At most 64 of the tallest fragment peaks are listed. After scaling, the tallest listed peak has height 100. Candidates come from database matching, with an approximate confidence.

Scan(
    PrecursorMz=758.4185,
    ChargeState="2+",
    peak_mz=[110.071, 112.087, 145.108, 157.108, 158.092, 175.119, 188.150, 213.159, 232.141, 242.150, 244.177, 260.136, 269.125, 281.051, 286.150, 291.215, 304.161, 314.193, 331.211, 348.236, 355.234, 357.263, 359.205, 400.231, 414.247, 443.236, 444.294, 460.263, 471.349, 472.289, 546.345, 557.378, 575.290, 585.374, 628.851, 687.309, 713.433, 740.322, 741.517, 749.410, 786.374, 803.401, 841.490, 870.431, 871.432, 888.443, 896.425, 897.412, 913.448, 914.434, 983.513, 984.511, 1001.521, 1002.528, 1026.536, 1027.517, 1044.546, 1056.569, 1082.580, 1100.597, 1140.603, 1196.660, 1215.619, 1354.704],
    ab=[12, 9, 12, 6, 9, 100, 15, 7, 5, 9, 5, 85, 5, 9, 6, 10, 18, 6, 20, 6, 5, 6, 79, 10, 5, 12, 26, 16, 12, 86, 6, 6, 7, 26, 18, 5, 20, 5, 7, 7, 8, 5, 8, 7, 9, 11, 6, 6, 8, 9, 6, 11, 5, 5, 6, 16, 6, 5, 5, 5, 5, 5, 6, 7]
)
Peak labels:
mz,ion
175.119,y1
460.263,y3
575.290,y4
803.401,y6
1044.546,y8
628.851,y10++
260.136,b1
359.205,b2
472.289,b3
585.374,b4
713.433,b5
1056.569,b8
157.108,y1-H2O
158.092,y1-NH3
314.193,y2-NH3
443.236,y3-NH3
687.309,y5-NH3
786.374,y6-NH3
913.448,y7-H2O
914.434,y7-NH3
1026.536,y8-H2O
1027.517,y8-NH3
1140.603,y9-NH3
232.141,a1
331.211,a2
444.294,a3
557.378,a4
749.410,precursor-H2O++
213.159,int. VL
242.150,int. LQ
286.150,int. ER
355.234,int. LLQ
112.087,immonium R-NH3
145.108,intact tag
Leading candidate: [+144.1021]-DVLLQVEDERR
Certainty: 0.99
PTMs: an iTRAQ 4-plex tag on the N-terminus
Chemical formula: C61[13C]3H110N19[15N]O22
Precursor error: +3.3 ppm
Bond coverage: 8 of 10
Measured neutral mass: 1514.822 Da
Order not fixed by the main ion series: V6-E7, E9-R10

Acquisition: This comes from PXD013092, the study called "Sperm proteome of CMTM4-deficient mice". Source organism: Mus musculus. Sample details: material: sperm; itraq mix: Cmtm4 knockout and wild type. The protein sample was treated with trypsin for digestion. The peptides were measured on Q Exactive.